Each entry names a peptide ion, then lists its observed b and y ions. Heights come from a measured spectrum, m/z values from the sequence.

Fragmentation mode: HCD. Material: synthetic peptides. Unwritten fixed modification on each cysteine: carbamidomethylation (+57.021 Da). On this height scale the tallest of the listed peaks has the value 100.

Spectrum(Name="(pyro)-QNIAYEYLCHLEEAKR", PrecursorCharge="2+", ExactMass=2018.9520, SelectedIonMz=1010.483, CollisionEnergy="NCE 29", msms={410.203: (100, "b4"), 339.166: (58, "b3"), 1042.510: (50, "y8"), 573.267: (38, "b5"), 882.479: (32, "y7"), 702.309: (31, "b6"), 1318.657: (30, "y10"), 175.119: (29, "y1"), 1155.594: (28, "y9"), 1447.700: (25, "y11"), 632.336: (23, "y5"), 745.420: (20, "y6"), 659.832: (19, "y10^2+"), 374.251: (17, "y3"), 503.294: (17, "y4"), 805.885: (17, "y12^2+"), 841.404: (16, "y13^2+"), 724.354: (13, "y11^2+"), 1610.763: (11, "y12"), 865.373: (9, "b7"), 303.214: (7, "y2"), 578.301: (5, "y9^2+"), 897.946: (5, "y14^2+"), 978.457: (5, "b8"), 521.759: (4, "y8^2+"), 1275.546: (4, "b10"), 1388.630: (4, "b11"), 1517.673: (4, "b12"), 1681.800: (3, "y13"), 1845.848: (3, "b15"), 226.082: (2, "b2"), 1646.716: (2, "b13")})

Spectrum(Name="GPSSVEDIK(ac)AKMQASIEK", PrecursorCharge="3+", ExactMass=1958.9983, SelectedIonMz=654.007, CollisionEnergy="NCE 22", msms={766.903: (100, "y13^2+"), 903.469: (65, "y16^2+"), 859.953: (55, "y15^2+"), 644.868: (39, "y11^2+"), 816.437: (39, "y14^2+"), 428.214: (24, "b5"), 702.382: (21, "y12^2+"), 155.081: (10, "b2"), 147.113: (8, "y1"), 242.114: (8, "b3"), 329.146: (8, "b4"), 577.806: (7, "b11^2+"), 806.408: (7, "y7")})

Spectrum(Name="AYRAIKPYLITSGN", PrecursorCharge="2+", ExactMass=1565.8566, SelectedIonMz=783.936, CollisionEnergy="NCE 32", msms={703.425: (100, "b6"), 575.330: (82, "b5"), 538.816: (40, "b9^2+"), 1076.625: (35, "b9"), 190.082: (29, "y2"), 595.358: (29, "b10^2+"), 1189.709: (29, "b10"), 378.162: (27, "y4"), 277.114: (25, "y3"), 133.061: (19, "y1"), 963.541: (18, "b8"), 391.209: (15, "b3"), 689.398: (15, "b12^2+"), 864.446: (13, "y8"), 482.274: (12, "b8^2+"), 491.246: (12, "y5"), 645.882: (12, "b11^2+"), 462.246: (8, "b4"), 717.909: (8, "b13^2+"), 604.330: (5, "y6"), 992.541: (5, "y9"), 1290.757: (5, "b11"), 235.108: (3, "b2"), 800.478: (3, "b7"), 400.742: (2, "b7^2+"), 666.885: (2, "y12^2+")})

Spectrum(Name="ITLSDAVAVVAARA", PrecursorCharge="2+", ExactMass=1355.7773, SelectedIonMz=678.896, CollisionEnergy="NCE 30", msms={657.404: (100, "y7"), 1029.569: (74, "y11"), 756.473: (49, "y8"), 586.367: (42, "y6"), 1142.653: (42, "y12"), 215.139: (40, "b2"), 827.510: (33, "y9"), 942.537: (33, "y10"), 487.299: (30, "y5"), 388.230: (23, "y4"), 317.193: (9, "y3"), 1243.700: (9, "y13"), 415.255: (7, "b4"), 601.319: (7, "b6"), 771.425: (7, "b8"), 530.282: (5, "b5"), 246.156: (2, "y2"), 700.388: (2, "b7")})

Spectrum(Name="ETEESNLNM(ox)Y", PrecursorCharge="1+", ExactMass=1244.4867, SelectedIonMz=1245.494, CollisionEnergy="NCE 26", msms={803.342: (100, "b7"), 443.159: (91, "y3"), 1064.420: (52, "b9"), 556.244: (45, "y4"), 757.319: (43, "y6"), 670.286: (42, "y5"), 917.385: (38, "b8"), 329.117: (33, "y2"), 690.258: (30, "b6"), 886.361: (16, "y7"), 1015.404: (10, "y8"), 360.140: (9, "b3"), 231.098: (3, "b2"), 1116.451: (1, "y9")})

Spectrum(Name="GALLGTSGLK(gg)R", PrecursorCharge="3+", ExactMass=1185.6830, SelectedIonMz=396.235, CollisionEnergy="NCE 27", msms={674.394: (100, "y5"), 832.464: (95, "y7"), 587.362: (78, "y4"), 417.257: (57, "y2"), 242.150: (52, "b3"), 337.701: (33, "y5^2+"), 530.341: (26, "y3"), 775.442: (24, "y6"), 388.225: (23, "y6^2+"), 416.735: (23, "y7^2+"), 129.066: (21, "b2"), 175.119: (21, "y1"), 473.277: (20, "y8^2+"), 265.674: (7, "y3^2+"), 945.548: (6, "y8"), 529.819: (5, "y9^2+"), 294.185: (4, "y4^2+"), 355.234: (3, "b4"), 513.303: (3, "b6"), 657.357: (3, "b8")})

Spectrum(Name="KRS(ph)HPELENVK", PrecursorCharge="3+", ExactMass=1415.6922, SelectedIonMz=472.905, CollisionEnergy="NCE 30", msms={414.727: (100, "y7^2+"), 586.266: (37, "b9^2+"), 602.351: (24, "y5"), 147.113: (23, "y1"), 828.446: (17, "y7"), 731.393: (16, "y6"), 295.134: (13, "b4^2+"), 529.245: (13, "b8^2+"), 589.261: (9, "b4"), 635.801: (9, "b10^2+"), 408.182: (7, "b6^2+"), 360.224: (6, "y3"), 489.267: (6, "y4"), 464.724: (5, "b7^2+"), 246.181: (4, "y2"), 644.806: (4, "y10^2+"), 285.203: (3, "b2")})

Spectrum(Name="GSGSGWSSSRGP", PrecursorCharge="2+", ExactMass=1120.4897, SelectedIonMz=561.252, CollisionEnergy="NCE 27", msms={590.289: (100, "y6"), 833.390: (36, "y8"), 503.257: (30, "y5"), 776.369: (28, "y7"), 289.114: (12, "b4"), 532.215: (12, "b6"), 416.225: (11, "y4"), 489.225: (11, "y10^2+"), 145.061: (8, "b2"), 173.092: (8, "y2"), 977.444: (8, "y10"), 116.071: (7, "y1"), 346.136: (7, "b5"), 920.422: (7, "y9"), 388.688: (5, "y7^2+"), 460.715: (5, "y9^2+"), 949.412: (5, "b10"), 329.193: (4, "y3"), 1006.434: (4, "b11"), 417.199: (3, "y8^2+"), 619.247: (3, "b7"), 202.082: (2, "b3"), 532.741: (2, "y11^2+"), 503.720: (1, "b11^2+")})

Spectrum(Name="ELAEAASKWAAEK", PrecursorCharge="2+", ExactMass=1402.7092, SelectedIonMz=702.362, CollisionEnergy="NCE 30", msms={581.299: (100, "y11^2+"), 961.510: (84, "y9"), 890.473: (74, "y8"), 1161.590: (72, "y11"), 819.436: (66, "y7"), 243.134: (59, "b2"), 1090.553: (52, "y10"), 147.113: (45, "y1"), 314.171: (37, "b3"), 604.309: (34, "y5"), 347.193: (25, "y3"), 481.259: (25, "y9^2+"), 545.780: (24, "y10^2+"), 276.155: (22, "y2"), 418.230: (22, "y4"), 637.841: (20, "y12^2+"), 732.404: (18, "y6"), 443.214: (17, "b4"), 585.288: (8, "b6"), 1057.531: (6, "b10"), 1257.611: (6, "b12")})

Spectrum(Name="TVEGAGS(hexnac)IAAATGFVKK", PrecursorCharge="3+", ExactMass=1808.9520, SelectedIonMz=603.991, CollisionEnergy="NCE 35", msms={892.525: (100, "y9"), 201.123: (92, "b2"), 821.488: (59, "y8"), 750.451: (40, "y7"), 679.414: (32, "y6"), 1005.609: (31, "y10"), 578.366: (25, "y5"), 275.208: (24, "y2"), 330.166: (13, "b3"), 374.276: (12, "y3"), 387.187: (10, "b4"), 521.345: (9, "y4"), 147.113: (8, "y1"), 458.225: (5, "b5"), 446.766: (2, "y9^2+"), 515.246: (2, "b6")})

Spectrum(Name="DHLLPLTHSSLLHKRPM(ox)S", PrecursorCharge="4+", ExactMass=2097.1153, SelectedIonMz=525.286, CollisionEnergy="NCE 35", msms={253.093: (100, "b2"), 540.628: (55, "y14^3+"), 479.261: (52, "b4"), 366.177: (51, "b3"), 586.316: (33, "y10^2+"), 654.846: (28, "y11^2+"), 436.900: (26, "y11^3+"), 634.334: (26, "y5"), 705.370: (25, "y12^2+"), 386.200: (21, "y6^2+"), 810.438: (19, "y14^2+"), 506.239: (13, "y4"), 542.800: (13, "y9^2+"), 578.322: (13, "y15^3+"), 470.582: (12, "y12^3+"), 576.314: (11, "b5"), 771.393: (10, "y6"), 350.138: (9, "y3"), 499.284: (9, "y8^2+"), 106.050: (7, "y1"), 689.398: (7, "b6"), 761.912: (7, "y13^2+"), 551.288: (6, "b10^2+"), 607.830: (6, "b11^2+"), 288.661: (5, "b5^2+"), 507.772: (5, "b9^2+"), 508.277: (5, "y13^3+"), 443.250: (4, "b12^3+"), 464.256: (4, "b8^2+"), 664.372: (4, "b12^2+"), 317.671: (3, "y5^2+"), 442.742: (3, "y7^2+"), 240.134: (2, "b4^2+"), 395.727: (2, "b7^2+"), 616.020: (2, "b16^3+"), 790.446: (2, "b7"), 884.477: (2, "y7"), 1084.593: (2, "y9"), 1171.625: (2, "y10"), 488.937: (1, "b13^3+"), 531.635: (1, "b14^3+")})

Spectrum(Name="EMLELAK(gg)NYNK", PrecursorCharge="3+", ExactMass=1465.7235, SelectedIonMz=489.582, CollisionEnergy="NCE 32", msms={538.262: (100, "y4"), 851.437: (65, "y6"), 261.156: (50, "y2"), 780.400: (50, "y5"), 147.113: (39, "y1"), 424.219: (36, "y3"), 964.521: (36, "y7"), 426.222: (32, "y6^2+"), 482.764: (26, "y7^2+"), 261.090: (17, "b2"), 390.704: (14, "y5^2+"), 1093.564: (14, "y8"), 374.174: (13, "b3"), 503.217: (12, "b4"), 603.828: (6, "y9^2+")})

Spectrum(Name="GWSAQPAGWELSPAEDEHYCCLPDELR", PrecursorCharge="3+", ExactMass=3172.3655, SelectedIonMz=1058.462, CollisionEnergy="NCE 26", msms={1322.576: (100, "y22^2+"), 952.401: (30, "y15^2+"), 244.108: (24, "b2"), 331.140: (22, "b3"), 530.236: (19, "b5"), 995.917: (19, "y16^2+"), 629.325: (16, "y5"), 1052.459: (16, "y17^2+"), 1116.980: (16, "y18^2+"), 1238.531: (16, "y20^2+"), 402.177: (14, "b4"), 1379.071: (11, "b24^2+"), 417.246: (8, "y3"), 1210.020: (8, "y19^2+"), 1225.534: (8, "y9"), 1903.795: (8, "y15"), 175.119: (5, "y1"), 288.203: (5, "y2"), 698.326: (5, "b7"), 1062.471: (5, "y8"), 1274.049: (5, "y21^2+"), 1362.593: (5, "y10"), 1491.635: (5, "y11"), 902.440: (3, "y7"), 1990.827: (3, "y16")})

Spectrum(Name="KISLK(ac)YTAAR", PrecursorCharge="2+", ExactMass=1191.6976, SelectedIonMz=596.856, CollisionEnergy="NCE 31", msms={951.526: (100, "y8"), 1064.610: (26, "y9"), 751.410: (20, "y6"), 581.304: (18, "y5"), 864.494: (13, "y7"), 242.186: (7, "b2"), 418.241: (6, "y4"), 175.119: (5, "y1"), 246.156: (2, "y2"), 317.193: (2, "y3"), 329.218: (2, "b3"), 376.208: (2, "y6^2+"), 612.408: (2, "b5"), 442.302: (1, "b4"), 476.267: (1, "y8^2+")})